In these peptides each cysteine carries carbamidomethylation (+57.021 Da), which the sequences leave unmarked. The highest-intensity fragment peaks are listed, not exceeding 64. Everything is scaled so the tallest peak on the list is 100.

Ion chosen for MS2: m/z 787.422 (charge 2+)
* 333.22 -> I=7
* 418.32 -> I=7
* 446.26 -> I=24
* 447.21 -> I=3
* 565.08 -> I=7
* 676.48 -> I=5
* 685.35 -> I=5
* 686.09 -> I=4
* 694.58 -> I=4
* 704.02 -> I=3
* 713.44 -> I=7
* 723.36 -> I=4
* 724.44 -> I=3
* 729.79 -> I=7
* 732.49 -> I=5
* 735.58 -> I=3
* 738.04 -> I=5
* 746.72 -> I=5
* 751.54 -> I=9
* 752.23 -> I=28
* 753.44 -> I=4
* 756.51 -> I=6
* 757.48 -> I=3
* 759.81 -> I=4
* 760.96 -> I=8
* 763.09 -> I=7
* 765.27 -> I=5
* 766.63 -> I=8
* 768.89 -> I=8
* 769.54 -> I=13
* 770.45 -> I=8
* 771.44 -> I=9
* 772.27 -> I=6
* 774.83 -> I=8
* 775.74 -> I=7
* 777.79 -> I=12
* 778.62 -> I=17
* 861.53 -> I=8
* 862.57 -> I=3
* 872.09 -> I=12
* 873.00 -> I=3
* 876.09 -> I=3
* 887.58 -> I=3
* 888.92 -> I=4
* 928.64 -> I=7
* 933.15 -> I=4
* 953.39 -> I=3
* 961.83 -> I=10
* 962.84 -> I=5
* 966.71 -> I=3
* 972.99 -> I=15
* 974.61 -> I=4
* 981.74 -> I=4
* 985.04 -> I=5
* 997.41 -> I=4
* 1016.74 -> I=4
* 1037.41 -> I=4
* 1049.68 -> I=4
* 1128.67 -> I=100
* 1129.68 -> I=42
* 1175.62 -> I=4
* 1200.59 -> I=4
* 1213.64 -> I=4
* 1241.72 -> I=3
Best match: GM[Oxidation]QLPGLNTWVLTK, probability 99%
Modifications: oxidation on M2 | Formula: C71H116N18O20S | Calculated monoisotopic mass: 1572.8334 Da | Intensity explained: 43% | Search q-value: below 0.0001 | Precursor neutral mass: 1572.829 Da | Order not fixed by the main ion series: G1-Q3, P5-G6, N8-T9, W10-V11, L12-K14
Peaks accounted for:
  1128.67 y10
  1129.68 y10 isotope
  446.26 b4
  778.62 prec-H2O 2+
  861.53 y7
  418.32 a4
  928.64 b9
  333.22 b3
  713.44 b7
  1213.64 b11
  974.61 y8
  862.57 y7 isotope
  1241.72 y11
  447.21 b4 isotope

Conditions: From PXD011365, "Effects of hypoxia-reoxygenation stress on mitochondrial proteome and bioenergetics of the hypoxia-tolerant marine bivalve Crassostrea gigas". Taxon: Magallana gigas. The sample: material: gill mitochondria; extract: phosphoprotein-enriched mitochondrial proteins. enzyme=trypsin. Fragments were measured at unit resolution, so match them within 0.5 m/z.